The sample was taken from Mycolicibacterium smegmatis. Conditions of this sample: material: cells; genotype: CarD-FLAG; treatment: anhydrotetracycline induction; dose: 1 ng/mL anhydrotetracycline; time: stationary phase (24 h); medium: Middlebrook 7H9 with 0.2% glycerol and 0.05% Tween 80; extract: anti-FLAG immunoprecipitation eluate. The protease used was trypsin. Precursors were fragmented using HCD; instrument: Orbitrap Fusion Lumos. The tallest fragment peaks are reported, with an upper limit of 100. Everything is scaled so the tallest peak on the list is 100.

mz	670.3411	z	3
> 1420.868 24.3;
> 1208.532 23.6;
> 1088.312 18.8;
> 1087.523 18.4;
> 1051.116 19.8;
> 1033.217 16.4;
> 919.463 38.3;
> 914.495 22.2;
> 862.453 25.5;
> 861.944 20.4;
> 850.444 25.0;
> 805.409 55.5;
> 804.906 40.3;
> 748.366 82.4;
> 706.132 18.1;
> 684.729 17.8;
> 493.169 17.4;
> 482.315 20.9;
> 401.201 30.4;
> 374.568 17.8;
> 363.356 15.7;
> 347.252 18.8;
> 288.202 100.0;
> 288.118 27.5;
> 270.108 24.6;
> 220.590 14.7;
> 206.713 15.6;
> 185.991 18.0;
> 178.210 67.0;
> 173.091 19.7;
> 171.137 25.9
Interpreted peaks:
* 288.202 = y2 +LR
* 850.444 = y7
* 748.366 = y12^2+
* 804.906 = y13^2+ +I
* 173.091 = b2 +AT
* 288.118 = b3 +D
* 401.201 = b4 +L
* 270.108 = b3-H2O
* 805.409 = y13^2+ 13C
First choice: ATDLINRYPDNGYLDLR [probable]
PTMs: none | Elemental formula: C88H137N25O29 | Monoisotopic mass: 2008.0014 Da | Precursor mass error: +0.0 ppm | Intensity explained: 45% | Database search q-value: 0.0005 | Protein: Aromatic amino acid aminotransferase (pat, A0R5X8) | Residues: 47-63 | Precursor neutral mass: 2008.001 Da